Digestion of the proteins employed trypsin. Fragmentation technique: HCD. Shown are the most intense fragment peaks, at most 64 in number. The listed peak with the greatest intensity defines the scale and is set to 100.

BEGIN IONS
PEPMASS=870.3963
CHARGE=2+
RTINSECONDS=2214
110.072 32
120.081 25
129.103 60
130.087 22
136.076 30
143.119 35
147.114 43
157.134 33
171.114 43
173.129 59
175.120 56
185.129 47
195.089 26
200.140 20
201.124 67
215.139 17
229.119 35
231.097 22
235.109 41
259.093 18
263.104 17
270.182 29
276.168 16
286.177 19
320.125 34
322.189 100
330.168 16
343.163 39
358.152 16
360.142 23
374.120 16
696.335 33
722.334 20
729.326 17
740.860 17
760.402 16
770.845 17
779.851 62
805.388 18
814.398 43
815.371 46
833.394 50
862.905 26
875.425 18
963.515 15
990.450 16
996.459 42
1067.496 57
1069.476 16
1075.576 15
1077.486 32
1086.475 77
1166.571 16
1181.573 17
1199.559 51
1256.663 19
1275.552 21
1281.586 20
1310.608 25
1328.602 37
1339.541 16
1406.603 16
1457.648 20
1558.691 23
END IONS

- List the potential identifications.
  #1 SLEEDVAYHTTGDFR | 0.99

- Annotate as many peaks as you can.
  322.189 is y2, 201.124 is b2, 173.129 is a2, 1067.496 is y9, 175.120 is y1, 833.394 is y7, 996.459 is y8, 320.125 is int GDF, 696.335 is y6, 110.072 is imm. H, 136.076 is imm. Y, 120.081 is imm. F, 1281.586 is y11, 374.120 is int EED, 330.168 is b3, 1166.571 is y10

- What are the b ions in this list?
  b2 and b3.

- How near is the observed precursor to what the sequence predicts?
  The m/z calculates to 870.3972, so the error is -1.0 ppm.

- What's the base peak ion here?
  m/z: 322.189 | Ion: y2 | Description: the last 2 residues (FR), charge 1+

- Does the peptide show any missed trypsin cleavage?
  No missed sites.